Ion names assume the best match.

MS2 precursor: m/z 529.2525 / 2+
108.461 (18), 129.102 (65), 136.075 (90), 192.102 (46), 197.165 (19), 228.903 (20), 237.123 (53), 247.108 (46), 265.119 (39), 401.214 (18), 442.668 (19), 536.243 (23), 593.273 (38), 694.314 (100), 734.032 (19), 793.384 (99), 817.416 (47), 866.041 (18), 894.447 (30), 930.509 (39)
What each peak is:
536.243: y(4)
593.273: y(5) +G
694.314: y(6) +T
793.384: y(7) +V
894.447: y(8) +T
265.119: b(2) +YT
129.102: y(1)-H2O
247.108: b(2)-H2O
237.123: a(2)
136.075: imm Y
Top candidate: YTVTGNTC[Propionamide]K
Estimated confidence: 70%
Alternative assignments: other (30%)
Observed mass: 1056.490 Da

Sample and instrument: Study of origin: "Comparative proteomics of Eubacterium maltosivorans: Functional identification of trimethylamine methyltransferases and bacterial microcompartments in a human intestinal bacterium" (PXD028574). Organism(s): Eubacterium maltosivorans. The sample: material: cells; medium: basal medium with 2.5 g/L peptone and 2.5 g/L yeast extract; treatment: betaine; dose: 20 mM; time: late exponential phase. Protein cleavage by trypsin. Data were collected with HCD fragmentation on Orbitrap Exploris 480.